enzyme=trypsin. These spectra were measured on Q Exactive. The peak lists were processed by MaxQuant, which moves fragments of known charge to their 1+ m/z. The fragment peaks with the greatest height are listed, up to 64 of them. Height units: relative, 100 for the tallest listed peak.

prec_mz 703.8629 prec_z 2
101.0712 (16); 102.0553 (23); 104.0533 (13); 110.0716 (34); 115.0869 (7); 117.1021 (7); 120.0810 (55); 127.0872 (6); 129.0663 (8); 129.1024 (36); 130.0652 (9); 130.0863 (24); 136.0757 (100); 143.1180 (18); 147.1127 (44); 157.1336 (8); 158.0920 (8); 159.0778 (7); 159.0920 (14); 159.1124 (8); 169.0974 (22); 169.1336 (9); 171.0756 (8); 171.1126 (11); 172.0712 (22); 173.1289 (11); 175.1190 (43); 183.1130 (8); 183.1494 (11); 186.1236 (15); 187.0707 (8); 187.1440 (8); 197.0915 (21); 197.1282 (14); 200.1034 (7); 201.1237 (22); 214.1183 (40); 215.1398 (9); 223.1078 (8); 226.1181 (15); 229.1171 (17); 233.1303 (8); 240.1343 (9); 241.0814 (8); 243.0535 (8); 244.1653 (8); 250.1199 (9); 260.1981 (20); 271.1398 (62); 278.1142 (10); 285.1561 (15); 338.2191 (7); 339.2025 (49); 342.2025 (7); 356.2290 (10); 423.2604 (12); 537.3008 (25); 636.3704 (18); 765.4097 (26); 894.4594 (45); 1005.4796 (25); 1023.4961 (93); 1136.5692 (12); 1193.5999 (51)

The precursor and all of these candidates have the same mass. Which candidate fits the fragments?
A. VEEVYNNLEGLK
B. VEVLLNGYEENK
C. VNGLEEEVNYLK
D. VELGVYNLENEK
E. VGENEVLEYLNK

Candidate C.

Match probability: 99%
Fragment assignments: 136.0757 is imm(Y) | 1023.4961 is y8 | 271.1398 is b3 | 1193.5999 is y10 | 894.4594 is y7 | 147.1127 is y1 | 214.1183 is b2 | 129.1024 is y1-H2O | 765.4097 is y6 | 537.3008 is y4 | 1005.4796 is y8-H2O | 130.0863 is y1-NH3 | 102.0553 is imm(E) | 201.1237 is internal EV-CO | 172.0712 is internal NG | 197.0915 is b2-NH3 | 260.1981 is y2 | 636.3704 is y5 | 143.1180 is internal GL-CO | 229.1171 is internal EV | 285.1561 is internal NGL | 186.1236 is a2 | 423.2604 is y3 | 1136.5692 is y9 | 171.1126 is internal GL | 278.1142 is internal NY | 250.1199 is internal NY-CO